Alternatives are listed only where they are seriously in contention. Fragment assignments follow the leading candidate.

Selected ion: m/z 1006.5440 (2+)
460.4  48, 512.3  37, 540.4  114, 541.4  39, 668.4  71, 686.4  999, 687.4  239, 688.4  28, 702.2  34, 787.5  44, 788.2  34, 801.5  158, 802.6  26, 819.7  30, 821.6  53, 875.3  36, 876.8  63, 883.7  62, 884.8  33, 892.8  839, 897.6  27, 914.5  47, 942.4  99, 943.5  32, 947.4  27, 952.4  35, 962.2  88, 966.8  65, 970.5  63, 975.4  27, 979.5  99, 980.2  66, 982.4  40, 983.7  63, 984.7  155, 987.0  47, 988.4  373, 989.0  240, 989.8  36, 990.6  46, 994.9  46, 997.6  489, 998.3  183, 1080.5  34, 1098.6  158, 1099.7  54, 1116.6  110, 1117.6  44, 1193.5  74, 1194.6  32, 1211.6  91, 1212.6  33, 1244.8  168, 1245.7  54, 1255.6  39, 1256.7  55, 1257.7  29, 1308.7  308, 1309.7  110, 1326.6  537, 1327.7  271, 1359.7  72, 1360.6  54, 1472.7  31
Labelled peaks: 460.4 y4, 686.4 y6 +PE, 801.5 y7 +D, 914.5 y8 +L, 1116.6 y10 +TT, 1244.8 y11 +K, 1359.7 y12 +D, 1472.7 y13 +L, 787.5 y14^2 +T, 892.8 y16^2 +PL, 942.4 y17^2 +V, 540.4 b5, 1098.6 b10, 1211.6 b11 +L, 1326.6 b12 +D, 668.4 y6-H2O, 897.6 y8-NH3, 979.5 b9-H2O, 1308.7 b12-H2O, 512.3 a5, 541.4 b5 M+1, 687.4 y6 M+1, 802.6 y7 M+1, 1099.7 b10 M+1, 1117.6 y10 M+1, 1212.6 b11 M+1, 1245.7 y11 M+1, 1327.7 b12 M+1, 1360.6 y12 M+1
Top hit: EVPLTLDKTTLDPEEALK
Assignment confidence: 0.99
Mods: none | Calculated mass: 2011.0725 Da | Mass error: +0.5 ppm | Backbone bonds with an ion: 11 of 17 | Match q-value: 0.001 | Precursor neutral mass: 2011.073 Da | Order taken from the database: P3-L4, P13-E14, E15-K18

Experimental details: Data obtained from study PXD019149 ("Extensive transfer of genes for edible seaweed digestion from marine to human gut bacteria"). The analysed material came from Bacteroides thetaiotaomicron. Cells harvested in mid-exponential phase; soluble proteome by sonication, then SDS-PAGE with 10 gel slices and trypsin digestion; nano-UPLC C18 reversed-phase on LTQ-Orbitrap. The digesting enzyme was trypsin. Instrument = LTQ Orbitrap Classic. The fragment scans are low resolution (about ±0.5 m/z).